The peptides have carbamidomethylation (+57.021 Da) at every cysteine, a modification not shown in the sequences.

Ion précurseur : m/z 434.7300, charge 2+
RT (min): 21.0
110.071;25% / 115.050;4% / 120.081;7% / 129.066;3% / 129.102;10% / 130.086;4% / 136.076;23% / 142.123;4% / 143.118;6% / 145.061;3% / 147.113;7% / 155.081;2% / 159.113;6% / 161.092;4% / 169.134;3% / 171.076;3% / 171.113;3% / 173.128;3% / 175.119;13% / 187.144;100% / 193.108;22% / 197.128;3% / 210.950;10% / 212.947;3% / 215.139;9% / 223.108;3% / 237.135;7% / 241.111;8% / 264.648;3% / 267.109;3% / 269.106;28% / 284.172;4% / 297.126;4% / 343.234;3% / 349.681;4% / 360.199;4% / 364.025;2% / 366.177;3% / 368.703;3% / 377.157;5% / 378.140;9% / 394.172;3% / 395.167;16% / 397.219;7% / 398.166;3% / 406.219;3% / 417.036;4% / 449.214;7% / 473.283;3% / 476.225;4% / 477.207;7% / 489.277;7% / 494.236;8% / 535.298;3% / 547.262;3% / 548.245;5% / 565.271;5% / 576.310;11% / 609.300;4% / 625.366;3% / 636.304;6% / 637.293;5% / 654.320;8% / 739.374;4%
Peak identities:
147.113,y1+ +K
284.172,y2+ +H
625.366,y5+ +DLL
406.219,y7++ +GE
115.050,b2+ +GG
129.102,y1-H2O+
130.086,y1-NH3+
368.703,y6-H2O++
110.071,imm(H)
Likeliest peptide: GGEDLLHK - very likely
Protein match: Protein transport protein SEC31 (A0A0F7SQD3) | Location: 740-747 | Organism: Phaffia rhodozyma

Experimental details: The specimen is from Phaffia rhodozyma. Sample conditions: strain: CBS 6938; genotype: wild type; material: cells; time: 12 h culture; extract: K-ε-GG ubiquitin remnant peptide enrichment. The digest was prepared with trypsin. Fragmentation: HCD; instrument: Q Exactive HF-X.